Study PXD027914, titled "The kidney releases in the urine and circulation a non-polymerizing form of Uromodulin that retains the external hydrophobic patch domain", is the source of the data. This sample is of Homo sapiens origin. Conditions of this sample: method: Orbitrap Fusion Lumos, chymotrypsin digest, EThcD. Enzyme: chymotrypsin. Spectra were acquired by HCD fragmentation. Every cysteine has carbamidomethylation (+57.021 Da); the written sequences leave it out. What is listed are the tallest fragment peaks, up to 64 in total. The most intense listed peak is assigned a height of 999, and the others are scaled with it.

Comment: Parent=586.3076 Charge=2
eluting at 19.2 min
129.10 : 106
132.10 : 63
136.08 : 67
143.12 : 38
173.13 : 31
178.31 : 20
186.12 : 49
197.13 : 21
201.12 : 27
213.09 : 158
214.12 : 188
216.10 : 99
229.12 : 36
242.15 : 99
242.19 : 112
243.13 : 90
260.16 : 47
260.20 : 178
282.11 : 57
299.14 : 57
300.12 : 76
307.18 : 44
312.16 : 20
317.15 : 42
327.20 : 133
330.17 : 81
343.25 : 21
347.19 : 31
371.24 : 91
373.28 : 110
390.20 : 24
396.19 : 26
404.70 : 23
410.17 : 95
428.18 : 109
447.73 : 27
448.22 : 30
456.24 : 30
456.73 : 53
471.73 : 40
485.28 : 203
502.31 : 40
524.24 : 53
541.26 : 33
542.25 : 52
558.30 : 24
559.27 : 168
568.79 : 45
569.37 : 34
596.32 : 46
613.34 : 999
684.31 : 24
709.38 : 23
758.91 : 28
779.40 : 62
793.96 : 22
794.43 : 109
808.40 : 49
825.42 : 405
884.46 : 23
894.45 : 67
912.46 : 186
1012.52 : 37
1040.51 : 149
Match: RTLNQPDSQL, probability 0.99
Modifications: none
Chemical formula: C48H82N16O18
Mass error: +1.1 ppm
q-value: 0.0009
Protein match: Alpha-1-antitrypsin (SERPINA1, P01009)
Residues: 125-134
Species: Homo sapiens
Precursor neutral mass: 1170.601 Da
Peak labels:
613.34 → b5
825.42 → b7
485.28 → b4
912.46 → b8
559.27 → y5
213.09 → internal PD
1040.51 → b9
428.18 → internal QPDS
216.10 → internal SQ
242.15 → y2-H2O
371.24 → b3
243.13 → y2-NH3
330.17 → y3-NH3
300.12 → internal PDS
894.45 → b8-H2O
132.10 → y1
282.11 → internal PDS-H2O
456.73 → b8++
542.25 → y5-NH3
808.40 → b7-NH3
260.16 → y2
596.32 → b5-NH3
307.18 → b5++
1012.52 → a9
541.26 → y5-H2O
347.19 → y3
448.22 → b8-NH3++
447.73 → b8-H2O++
884.46 → a8
404.70 → b7-NH3++
343.25 → a3